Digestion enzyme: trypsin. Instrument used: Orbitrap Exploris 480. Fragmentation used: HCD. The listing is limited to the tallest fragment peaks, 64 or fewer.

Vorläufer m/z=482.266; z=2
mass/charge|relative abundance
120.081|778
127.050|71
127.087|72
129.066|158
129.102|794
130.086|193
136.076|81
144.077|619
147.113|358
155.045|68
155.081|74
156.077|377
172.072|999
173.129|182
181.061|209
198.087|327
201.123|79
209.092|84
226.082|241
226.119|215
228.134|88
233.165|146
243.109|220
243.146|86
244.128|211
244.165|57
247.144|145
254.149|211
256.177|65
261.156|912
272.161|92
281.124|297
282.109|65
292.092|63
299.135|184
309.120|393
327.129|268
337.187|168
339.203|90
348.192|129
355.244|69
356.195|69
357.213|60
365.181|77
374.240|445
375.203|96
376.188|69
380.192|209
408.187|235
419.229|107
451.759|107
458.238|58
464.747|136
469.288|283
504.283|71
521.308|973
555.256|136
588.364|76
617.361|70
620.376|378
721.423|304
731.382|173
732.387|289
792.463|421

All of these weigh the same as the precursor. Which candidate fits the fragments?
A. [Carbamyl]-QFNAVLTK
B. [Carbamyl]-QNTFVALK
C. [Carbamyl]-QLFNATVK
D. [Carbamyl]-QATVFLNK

Candidate D: [Carbamyl]-QATVFLNK.

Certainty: very likely, 85%
Fragment assignments:
- imm. F, 120.081
- y1-H2O, 129.102
- y1-NH3, 130.086
- a1, 144.077
- y1, 147.113
- b1, 172.072
- internal-TV-CO, 173.129
- internal-TV, 201.123
- b2-NH3, 226.082
- internal-LN, 228.134
- b2, 243.109
- y2-H2O, 243.146
- y2-NH3, 244.128
- internal-VF, 247.144
- internal-ATV-H2O, 254.149
- y2, 261.156
- internal-ATV, 272.161
- b3-NH3, 327.129
- internal-TVF, 348.192
- y3-NH3, 357.213
- y3, 374.240
- internal-FLN, 375.203
- internal-ATVF, 419.229
- y4-NH3, 504.283
- y4, 521.308
- y5, 620.376
- y6, 721.423
- y7, 792.463